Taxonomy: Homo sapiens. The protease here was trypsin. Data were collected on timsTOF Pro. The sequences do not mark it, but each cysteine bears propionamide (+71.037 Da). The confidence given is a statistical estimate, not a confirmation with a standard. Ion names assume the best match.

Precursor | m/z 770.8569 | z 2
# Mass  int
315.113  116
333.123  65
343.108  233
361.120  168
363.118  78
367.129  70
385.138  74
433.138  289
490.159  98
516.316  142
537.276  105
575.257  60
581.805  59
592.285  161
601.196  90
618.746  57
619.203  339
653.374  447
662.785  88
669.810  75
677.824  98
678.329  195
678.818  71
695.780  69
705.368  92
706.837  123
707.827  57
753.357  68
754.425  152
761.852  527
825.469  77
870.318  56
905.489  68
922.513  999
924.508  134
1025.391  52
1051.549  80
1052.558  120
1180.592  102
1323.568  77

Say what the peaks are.
922.513,y9
761.852,precursor-H2O++
653.374,y6
619.203,b5
433.138,int CEE
343.108,b3-H2O
361.120,b3
592.285,int PATHNA
754.425,y7
516.316,y5
1180.592,y11
490.159,b4
677.824,y12++
601.196,b5-H2O
1051.549,y10
825.469,y8
1323.568,b12
905.489,y9-NH3
333.123,a3
581.805,y11-H2O++
870.318,b8-H2O
1025.391,b9

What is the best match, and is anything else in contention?
EGCEEPATHNALAK - 99%

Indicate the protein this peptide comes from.
Clathrin heavy chain 2 (CLTCL1, P53675), residues 868 to 881; number of other genes with the same peptide: 1.

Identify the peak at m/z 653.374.
What appears at m/z 653.374 is y6, namely the last 6 residues (HNALAK), charge 1+.

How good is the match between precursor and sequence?
Against the calculated m/z of 770.8567, the error is +0.3 ppm.

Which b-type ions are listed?
b3, b4, b5, b9 and b12.